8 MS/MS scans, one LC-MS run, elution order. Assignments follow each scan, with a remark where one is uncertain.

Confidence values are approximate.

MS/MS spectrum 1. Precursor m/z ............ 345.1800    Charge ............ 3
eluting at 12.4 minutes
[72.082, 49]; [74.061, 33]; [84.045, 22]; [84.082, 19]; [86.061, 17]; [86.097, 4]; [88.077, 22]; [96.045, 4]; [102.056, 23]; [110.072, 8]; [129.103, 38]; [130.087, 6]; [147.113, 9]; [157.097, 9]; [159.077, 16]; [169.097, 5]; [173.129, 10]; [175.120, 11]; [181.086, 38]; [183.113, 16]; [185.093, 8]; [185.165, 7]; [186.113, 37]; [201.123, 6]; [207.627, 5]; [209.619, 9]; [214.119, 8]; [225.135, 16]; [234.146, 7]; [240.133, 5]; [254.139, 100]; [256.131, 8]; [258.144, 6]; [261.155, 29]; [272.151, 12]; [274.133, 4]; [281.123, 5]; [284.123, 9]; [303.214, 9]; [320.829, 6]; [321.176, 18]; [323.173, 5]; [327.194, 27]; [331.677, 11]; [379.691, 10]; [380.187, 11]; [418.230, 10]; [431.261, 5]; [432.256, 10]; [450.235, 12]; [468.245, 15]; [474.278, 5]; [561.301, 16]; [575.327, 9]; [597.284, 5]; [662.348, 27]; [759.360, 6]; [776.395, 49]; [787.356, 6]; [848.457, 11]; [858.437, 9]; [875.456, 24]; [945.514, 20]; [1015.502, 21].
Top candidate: GTVNTEEKR (highly likely)
Backbone bonds with an ion: 7 of 8 | From protein: RNA-binding protein 25 (RBM25, P49756) | Measured neutral mass: 1032.518 Da
Assignments:
| m/z | ion |
|---|---|
| 72.082 | Imm-V |
| 74.061 | Imm-T |
| 84.045 | Imm-E-H2O |
| 84.082 | Imm-K-NH3 |
| 102.056 | Imm-E |
| 159.077 | b2 |
| 175.120 | y1 |
| 207.627 | y3-H2O++ |
| 240.133 | b3-H2O |
| 258.144 | b3 |
| 272.151 | y4-H2O++ |
| 303.214 | y2 |
| 331.677 | y5++ |
| 379.691 | y6-H2O++ |
| 380.187 | y6-NH3++ |
| 432.256 | y3 |
| 561.301 | y4 |
| 662.348 | y5 |
| 759.360 | y6-NH3 |
| 776.395 | y6 |
| 858.437 | y7-NH3 |
| 875.456 | y7 |

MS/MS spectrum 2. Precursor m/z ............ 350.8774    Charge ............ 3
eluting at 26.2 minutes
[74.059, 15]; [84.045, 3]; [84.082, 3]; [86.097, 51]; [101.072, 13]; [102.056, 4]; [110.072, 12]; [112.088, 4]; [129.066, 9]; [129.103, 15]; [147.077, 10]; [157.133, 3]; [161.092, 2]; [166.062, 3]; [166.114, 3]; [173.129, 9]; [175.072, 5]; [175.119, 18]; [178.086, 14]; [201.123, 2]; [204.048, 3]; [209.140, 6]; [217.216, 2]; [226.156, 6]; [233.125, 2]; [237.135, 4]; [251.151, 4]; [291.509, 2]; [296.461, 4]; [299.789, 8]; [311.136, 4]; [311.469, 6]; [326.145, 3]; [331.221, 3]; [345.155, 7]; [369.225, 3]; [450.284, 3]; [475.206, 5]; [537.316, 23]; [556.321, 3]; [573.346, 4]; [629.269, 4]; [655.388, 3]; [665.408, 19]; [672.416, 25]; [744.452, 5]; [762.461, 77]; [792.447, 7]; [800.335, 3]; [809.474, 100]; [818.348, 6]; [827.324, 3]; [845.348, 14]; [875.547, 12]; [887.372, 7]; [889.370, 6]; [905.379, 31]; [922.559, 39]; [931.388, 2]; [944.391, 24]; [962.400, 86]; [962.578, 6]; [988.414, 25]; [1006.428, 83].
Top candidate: GAIHVIERR (highly likely)
Backbone bonds with an ion: 6 of 8 | From protein: SEC14-like protein 1 (SEC14L1, Q92503) | Measured neutral mass: 1049.610 Da
Assignments:
| m/z | ion |
|---|---|
| 84.045 | Imm-E-H2O |
| 86.097 | Imm-L/I |
| 101.072 | a2 |
| 102.056 | Imm-E |
| 110.072 | Imm-H |
| 112.088 | Imm-R-NH3 |
| 129.066 | b2 |
| 166.114 | y2++ |
| 175.119 | y1 |
| 331.221 | y2 |
| 556.321 | y4-NH3 |
| 573.346 | y4 |
| 655.388 | y5-NH3 |
| 672.416 | y5 |
| 792.447 | y6-NH3 |
| 809.474 | y6 |
| 922.559 | y7 |

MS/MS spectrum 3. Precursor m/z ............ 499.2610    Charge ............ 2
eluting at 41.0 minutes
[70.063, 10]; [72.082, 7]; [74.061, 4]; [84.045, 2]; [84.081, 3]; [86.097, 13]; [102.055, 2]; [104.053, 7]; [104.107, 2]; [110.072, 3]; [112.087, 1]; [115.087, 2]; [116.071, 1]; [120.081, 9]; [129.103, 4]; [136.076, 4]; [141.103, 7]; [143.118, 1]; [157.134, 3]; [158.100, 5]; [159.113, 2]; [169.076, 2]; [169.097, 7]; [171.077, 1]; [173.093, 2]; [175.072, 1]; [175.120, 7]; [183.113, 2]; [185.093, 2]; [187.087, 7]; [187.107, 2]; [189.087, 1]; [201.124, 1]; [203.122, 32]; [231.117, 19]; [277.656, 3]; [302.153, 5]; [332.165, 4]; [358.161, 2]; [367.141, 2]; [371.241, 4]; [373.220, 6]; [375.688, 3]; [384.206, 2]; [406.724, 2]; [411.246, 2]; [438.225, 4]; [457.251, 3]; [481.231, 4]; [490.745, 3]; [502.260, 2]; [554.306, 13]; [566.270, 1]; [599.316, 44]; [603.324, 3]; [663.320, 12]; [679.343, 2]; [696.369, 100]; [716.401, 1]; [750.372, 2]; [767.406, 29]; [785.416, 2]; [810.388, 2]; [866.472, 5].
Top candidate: none found
Measured neutral mass: 996.507 Da

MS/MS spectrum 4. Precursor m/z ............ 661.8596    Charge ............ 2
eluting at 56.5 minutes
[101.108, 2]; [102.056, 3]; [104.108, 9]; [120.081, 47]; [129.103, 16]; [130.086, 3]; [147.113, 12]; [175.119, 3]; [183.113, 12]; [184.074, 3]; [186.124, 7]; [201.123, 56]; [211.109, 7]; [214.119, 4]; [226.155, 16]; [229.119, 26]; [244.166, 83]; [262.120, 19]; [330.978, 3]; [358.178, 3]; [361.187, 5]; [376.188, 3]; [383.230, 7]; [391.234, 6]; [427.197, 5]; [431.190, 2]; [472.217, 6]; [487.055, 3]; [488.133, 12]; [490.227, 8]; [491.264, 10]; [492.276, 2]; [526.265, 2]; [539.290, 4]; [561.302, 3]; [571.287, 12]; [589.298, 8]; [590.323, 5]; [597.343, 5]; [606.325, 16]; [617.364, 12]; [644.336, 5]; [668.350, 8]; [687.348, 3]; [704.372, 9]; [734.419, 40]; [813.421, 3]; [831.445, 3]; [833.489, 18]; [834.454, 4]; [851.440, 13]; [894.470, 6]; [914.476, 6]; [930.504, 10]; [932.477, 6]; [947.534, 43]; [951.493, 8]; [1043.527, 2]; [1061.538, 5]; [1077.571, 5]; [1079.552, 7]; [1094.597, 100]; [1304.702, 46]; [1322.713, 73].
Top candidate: no peptide assigned
Measured neutral mass: 1321.705 Da

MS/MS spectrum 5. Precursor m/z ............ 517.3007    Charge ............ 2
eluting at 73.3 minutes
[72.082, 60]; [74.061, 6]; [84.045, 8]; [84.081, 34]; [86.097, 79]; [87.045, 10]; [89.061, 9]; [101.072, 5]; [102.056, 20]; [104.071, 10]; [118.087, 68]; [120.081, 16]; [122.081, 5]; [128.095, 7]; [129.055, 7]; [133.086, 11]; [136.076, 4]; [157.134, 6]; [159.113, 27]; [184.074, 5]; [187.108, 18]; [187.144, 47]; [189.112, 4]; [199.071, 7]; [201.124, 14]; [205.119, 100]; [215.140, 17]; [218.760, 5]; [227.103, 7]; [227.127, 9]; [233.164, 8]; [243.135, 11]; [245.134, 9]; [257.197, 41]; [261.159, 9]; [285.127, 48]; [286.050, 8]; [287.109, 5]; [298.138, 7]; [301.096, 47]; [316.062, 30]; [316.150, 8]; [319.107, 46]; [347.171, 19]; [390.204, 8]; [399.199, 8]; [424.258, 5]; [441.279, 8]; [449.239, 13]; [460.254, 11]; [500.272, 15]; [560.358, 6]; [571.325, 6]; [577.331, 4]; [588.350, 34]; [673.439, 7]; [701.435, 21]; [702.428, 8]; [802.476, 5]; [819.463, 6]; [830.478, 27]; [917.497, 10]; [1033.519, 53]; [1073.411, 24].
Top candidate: TLIPYLQSV (more likely than not)
Measured neutral mass: 1032.587 Da
Assignments:
| m/z | ion |
|---|---|
| 72.082 | Imm-V |
| 74.061 | a1 |
| 84.045 | Imm-Q-NH3 |
| 86.097 | Imm-L/I |
| 101.072 | Imm-Q |
| 118.087 | y1 |
| 136.076 | Imm-Y |
| 187.108 | y2-H2O |
| 187.144 | a2 |
| 205.119 | y2 |
| 215.140 | b2 |
| 316.150 | y3-NH3 |
| 701.435 | b6 |
| 819.463 | y7 |

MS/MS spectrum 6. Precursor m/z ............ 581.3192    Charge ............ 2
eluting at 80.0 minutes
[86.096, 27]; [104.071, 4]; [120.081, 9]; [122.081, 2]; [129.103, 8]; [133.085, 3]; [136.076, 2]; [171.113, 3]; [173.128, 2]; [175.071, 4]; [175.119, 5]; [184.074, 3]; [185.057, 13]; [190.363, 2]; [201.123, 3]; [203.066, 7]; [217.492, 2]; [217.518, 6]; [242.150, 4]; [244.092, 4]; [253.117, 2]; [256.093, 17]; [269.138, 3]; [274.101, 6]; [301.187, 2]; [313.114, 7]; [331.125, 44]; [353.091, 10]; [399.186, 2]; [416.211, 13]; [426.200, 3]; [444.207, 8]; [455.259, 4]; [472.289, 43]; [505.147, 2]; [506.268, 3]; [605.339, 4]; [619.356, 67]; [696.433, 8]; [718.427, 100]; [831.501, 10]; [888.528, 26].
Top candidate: DSAGIVFPSRL (highly likely)
Backbone bonds with an ion: 6 of 10 | From protein: NHS-like protein 1 (NHSL1, Q5SYE7) | Measured neutral mass: 1160.624 Da
Assignments:
| m/z | ion |
|---|---|
| 86.096 | Imm-L/I |
| 120.081 | Imm-F |
| 171.113 | GI internal |
| 175.071 | a2 |
| 185.057 | b2-H2O |
| 203.066 | b2 |
| 242.150 | AGI internal |
| 256.093 | b3-H2O |
| 274.101 | b3 |
| 313.114 | b4-H2O |
| 331.125 | b4 |
| 416.211 | a5 |
| 426.200 | b5-H2O |
| 444.207 | b5 |
| 455.259 | y4-NH3 |
| 472.289 | y4 |
| 619.356 | y5 |
| 718.427 | y6 |
| 831.501 | y7 |
| 888.528 | y8 |

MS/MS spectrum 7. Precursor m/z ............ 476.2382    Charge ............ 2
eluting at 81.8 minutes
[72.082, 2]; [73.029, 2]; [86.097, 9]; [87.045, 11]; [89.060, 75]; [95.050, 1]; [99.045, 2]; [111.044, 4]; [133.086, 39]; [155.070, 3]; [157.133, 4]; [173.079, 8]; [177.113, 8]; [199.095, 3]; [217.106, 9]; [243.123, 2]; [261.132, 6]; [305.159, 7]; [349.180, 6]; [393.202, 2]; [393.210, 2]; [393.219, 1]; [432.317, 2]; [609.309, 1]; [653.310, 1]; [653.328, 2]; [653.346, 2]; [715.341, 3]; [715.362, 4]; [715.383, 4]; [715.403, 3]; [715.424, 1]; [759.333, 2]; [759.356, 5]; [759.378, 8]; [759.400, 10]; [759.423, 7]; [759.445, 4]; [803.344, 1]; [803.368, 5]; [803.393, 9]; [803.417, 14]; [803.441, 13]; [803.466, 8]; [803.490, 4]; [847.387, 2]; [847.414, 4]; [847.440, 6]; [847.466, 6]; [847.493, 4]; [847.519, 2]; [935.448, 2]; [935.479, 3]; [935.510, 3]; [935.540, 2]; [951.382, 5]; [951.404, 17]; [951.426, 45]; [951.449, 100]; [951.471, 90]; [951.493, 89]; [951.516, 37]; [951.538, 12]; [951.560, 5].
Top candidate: unassigned
Measured neutral mass: 950.462 Da

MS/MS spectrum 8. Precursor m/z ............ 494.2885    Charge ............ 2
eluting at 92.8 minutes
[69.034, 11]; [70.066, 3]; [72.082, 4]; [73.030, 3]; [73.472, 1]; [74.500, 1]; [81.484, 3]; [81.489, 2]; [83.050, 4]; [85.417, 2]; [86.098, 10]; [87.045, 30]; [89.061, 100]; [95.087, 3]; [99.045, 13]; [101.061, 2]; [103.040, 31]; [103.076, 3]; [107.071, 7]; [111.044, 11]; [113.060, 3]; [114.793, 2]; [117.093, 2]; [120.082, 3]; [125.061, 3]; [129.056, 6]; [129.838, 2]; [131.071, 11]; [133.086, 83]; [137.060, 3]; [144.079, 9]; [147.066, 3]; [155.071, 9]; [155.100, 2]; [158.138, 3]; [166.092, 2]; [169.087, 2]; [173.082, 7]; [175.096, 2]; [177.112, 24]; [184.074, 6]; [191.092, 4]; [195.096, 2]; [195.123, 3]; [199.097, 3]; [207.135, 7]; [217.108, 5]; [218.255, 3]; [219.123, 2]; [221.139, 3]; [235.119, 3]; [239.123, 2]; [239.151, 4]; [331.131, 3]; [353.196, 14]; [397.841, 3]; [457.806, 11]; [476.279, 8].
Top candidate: no peptide assigned
Measured neutral mass: 986.562 Da

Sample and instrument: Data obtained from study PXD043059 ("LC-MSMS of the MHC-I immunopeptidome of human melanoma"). Taxon: Homo sapiens. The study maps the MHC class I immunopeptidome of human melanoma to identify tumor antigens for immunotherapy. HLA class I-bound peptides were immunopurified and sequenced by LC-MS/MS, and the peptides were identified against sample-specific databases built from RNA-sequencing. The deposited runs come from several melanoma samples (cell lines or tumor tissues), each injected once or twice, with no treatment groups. Recorded for this sample: extract: MHC class I immunoprecipitated peptides. Which protease was used? None; the peptides were measured undigested. Instrument of acquisition: orbitrap.